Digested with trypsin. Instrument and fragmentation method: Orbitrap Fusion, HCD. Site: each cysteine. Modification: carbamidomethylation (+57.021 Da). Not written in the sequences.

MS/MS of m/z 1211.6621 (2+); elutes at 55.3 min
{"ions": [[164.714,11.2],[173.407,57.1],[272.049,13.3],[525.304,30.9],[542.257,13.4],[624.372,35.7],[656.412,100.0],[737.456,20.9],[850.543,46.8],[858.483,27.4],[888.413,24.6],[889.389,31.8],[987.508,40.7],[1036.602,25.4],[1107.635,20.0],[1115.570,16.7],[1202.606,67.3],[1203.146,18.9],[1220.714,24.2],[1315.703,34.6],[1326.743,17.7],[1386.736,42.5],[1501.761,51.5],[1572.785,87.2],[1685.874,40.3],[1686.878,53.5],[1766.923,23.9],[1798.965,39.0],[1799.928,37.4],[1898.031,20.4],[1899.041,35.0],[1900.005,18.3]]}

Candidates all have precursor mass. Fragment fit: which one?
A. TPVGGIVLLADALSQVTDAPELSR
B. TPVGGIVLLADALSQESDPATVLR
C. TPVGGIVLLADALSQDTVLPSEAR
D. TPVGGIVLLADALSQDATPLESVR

Answer: B

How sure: confident
Peak labels: b6 (525.304); b7 (624.372); y6 (656.412); b8 (737.456); b9 (850.543); y8 (858.483); y9 (987.508); b11 (1036.602); b12 (1107.635); y10 (1115.570); y11 (1202.606); precursor-17^2+ (1203.146); b13 (1220.714); y12 (1315.703); y13 (1386.736); y14 (1501.761); y15 (1572.785); y16 (1685.874); y16 isotope (1686.878); b18 (1766.923); y17 (1798.965); y18 (1898.031); y18 isotope (1899.041)